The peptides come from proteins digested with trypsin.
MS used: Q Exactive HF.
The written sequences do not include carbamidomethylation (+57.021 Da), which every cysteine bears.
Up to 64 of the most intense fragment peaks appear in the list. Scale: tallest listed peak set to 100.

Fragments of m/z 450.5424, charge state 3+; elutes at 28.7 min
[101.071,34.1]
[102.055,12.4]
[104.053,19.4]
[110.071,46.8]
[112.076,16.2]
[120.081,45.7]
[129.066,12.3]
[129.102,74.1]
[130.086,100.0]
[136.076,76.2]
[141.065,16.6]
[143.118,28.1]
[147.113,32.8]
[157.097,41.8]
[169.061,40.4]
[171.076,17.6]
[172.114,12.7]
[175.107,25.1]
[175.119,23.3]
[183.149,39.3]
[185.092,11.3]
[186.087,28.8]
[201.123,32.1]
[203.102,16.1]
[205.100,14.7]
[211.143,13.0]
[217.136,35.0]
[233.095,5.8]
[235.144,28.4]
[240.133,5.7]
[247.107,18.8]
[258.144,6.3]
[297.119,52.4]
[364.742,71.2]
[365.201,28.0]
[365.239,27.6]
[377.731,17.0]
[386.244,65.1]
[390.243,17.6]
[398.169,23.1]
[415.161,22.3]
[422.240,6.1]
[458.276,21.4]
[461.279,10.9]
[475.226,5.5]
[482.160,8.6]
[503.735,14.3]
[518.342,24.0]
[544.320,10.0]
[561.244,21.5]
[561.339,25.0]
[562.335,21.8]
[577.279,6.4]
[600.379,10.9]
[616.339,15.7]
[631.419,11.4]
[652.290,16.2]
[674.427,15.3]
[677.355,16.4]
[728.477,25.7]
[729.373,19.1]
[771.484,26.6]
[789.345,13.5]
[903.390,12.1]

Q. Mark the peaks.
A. y1 +K (147.113) | y3 +FQ (422.240) | y5 +DD (652.290) | y6 +H (789.345) | y7 +N (903.390) | b2 +TT (203.102) | y1-H2O (129.102) | y1-NH3 (130.086) | y2-NH3 (258.144) | b2-H2O (185.092) | b7-H2O++ (398.169) | a2 (175.107) | internal-NHDD (482.160) | Imm-Q (101.071) | Imm-M (104.053) | Imm-H (110.071) | Imm-F (120.081)

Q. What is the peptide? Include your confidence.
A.
- TTMINHDDFQK: almost certain, 99%

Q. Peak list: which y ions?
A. y1, y3, y5, y6 and y7.

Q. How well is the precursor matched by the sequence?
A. The theoretical value, m/z 450.5433, yields a relative error of -2.1 ppm.

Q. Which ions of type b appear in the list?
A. b2.